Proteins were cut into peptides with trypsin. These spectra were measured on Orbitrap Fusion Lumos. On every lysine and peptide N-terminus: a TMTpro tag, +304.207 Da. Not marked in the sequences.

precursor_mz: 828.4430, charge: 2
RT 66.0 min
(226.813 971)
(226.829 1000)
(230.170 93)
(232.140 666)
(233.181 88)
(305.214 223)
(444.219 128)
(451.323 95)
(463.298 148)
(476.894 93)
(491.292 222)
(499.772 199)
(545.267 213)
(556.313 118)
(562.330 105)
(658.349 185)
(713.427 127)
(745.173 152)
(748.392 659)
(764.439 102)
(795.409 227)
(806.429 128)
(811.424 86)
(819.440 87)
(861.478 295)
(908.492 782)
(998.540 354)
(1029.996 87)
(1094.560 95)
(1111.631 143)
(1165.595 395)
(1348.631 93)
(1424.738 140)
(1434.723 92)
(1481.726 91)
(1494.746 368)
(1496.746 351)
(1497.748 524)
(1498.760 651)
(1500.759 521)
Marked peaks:
232.140,y(2)
444.219,y(4)
545.267,y(5)
658.349,y(6)
795.409,y(7)
908.492,y(8)
1094.560,y(10)
1165.595,y(11)
491.292,b(1)
562.330,b(2)
748.392,b(4)
861.478,b(5)
998.540,b(6)
499.772,b(6)++
556.313,b(7)++
1424.738,b(10)
463.298,a(1)
819.440,prec-H2O++
305.214,cleaved tag
Proposed peptide: WAADIHITPDGR - secure
Mods: only the fixed ones | Chemical formula: C68[13C]7H115N19[15N]2O21 | Explained intensity: 47% | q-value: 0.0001 | Order not shown by the fragments: A3-D4, P9-D10, G11-R12